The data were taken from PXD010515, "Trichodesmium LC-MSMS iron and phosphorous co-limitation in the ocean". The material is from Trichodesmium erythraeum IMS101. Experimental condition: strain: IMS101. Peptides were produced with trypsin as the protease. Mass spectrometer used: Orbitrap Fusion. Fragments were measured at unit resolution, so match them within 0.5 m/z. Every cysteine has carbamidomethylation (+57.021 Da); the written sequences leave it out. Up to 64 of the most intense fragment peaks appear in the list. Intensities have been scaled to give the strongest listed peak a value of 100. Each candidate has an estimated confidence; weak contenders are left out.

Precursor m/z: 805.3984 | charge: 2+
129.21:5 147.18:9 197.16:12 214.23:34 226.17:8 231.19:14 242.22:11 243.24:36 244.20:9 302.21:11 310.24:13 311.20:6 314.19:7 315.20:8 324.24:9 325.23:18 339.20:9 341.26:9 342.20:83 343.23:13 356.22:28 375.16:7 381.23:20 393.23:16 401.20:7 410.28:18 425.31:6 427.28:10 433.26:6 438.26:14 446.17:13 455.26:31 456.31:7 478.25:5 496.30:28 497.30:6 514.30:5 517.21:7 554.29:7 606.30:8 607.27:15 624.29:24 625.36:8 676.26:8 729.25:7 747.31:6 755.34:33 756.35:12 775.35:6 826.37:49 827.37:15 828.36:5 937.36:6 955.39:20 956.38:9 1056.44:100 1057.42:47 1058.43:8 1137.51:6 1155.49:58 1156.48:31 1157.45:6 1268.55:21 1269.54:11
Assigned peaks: 129.21 (y_1-H2O) | 147.18 (y_1) | 197.16 (b_2-NH3) | 214.23 (b_2) | 310.24 (y_2) | 314.19 (a_3) | 324.24 (b_3-H2O) | 325.23 (b_3-NH3) | 342.20 (b_3) | 381.23 (y_3) | 427.28 (a_4) | 438.26 (b_4-NH3) | 455.26 (b_4) | 456.31 (b_4 M+1) | 496.30 (y_4) | 497.30 (y_4 M+1) | 554.29 (b_5) | 606.30 (y_5-H2O) | 607.27 (y_5-NH3) | 624.29 (y_5) | 625.36 (y_5 M+1) | 755.34 (y_6) | 756.35 (y_6 M+1) | 826.37 (y_7) | 827.37 (y_7 M+1) | 937.36 (y_8-H2O) | 955.39 (y_8) | 956.38 (y_8 M+1) | 1056.44 (y_9) | 1057.42 (y_9 M+1) | 1137.51 (y_10-H2O) | 1155.49 (y_10) | 1156.48 (y_10 M+1) | 1268.55 (y_11) | 1269.54 (y_11 M+1)
Suggested sequence: VNQLVTEAMQDAYK
Estimated probability: 99%
Chemical formula: C69H112N18O24S | Bond coverage: 12 of 13 | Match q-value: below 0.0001 | Taxon: Trichodesmium erythraeum | Order taken from the database: V1-N2